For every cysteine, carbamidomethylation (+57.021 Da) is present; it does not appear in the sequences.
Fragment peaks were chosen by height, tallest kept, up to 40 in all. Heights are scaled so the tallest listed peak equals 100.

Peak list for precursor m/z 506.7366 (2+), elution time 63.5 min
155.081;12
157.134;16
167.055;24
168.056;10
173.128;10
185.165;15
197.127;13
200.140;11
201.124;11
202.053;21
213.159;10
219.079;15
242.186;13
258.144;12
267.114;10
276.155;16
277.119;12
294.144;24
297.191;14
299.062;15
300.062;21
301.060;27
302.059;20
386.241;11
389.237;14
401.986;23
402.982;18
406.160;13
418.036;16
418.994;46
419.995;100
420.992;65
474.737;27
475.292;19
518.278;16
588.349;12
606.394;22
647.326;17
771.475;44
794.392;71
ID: AM(+15.99)FEEIEK (0.99)
Modifications: oxidation on M2 | Calculated monoisotopic mass: 1011.4583 Da | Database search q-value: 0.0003 | Source protein: DNA-directed RNA polymerase subunit beta' (rpoC, O67763) | Location: 812-819 | Protein's organism: Aquifex aeolicus | Neutral mass: 1011.459 Da | Order taken from the database: A1-M2, E7-K8
Interpreted peaks:
b2-CH4SO 155.08
b2 219.08
y2-H2O 258.14
y2 276.16
y3 389.24
precursor-CH4SO(2+) 474.74
y4 518.28
y5 647.33
y6 794.39

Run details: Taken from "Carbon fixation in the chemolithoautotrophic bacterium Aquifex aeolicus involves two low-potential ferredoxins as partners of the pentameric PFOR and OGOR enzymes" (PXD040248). Sampled organism(s): Aquifex aeolicus. Sample conditions: strain: VF5; material: cells; medium: SME mineral medium with H2/CO2 and thiosulfate; time: late exponential phase; extract: soluble fraction. Proteins were cut into peptides with trypsin. Instrument: Q Exactive; fragmentation: HCD.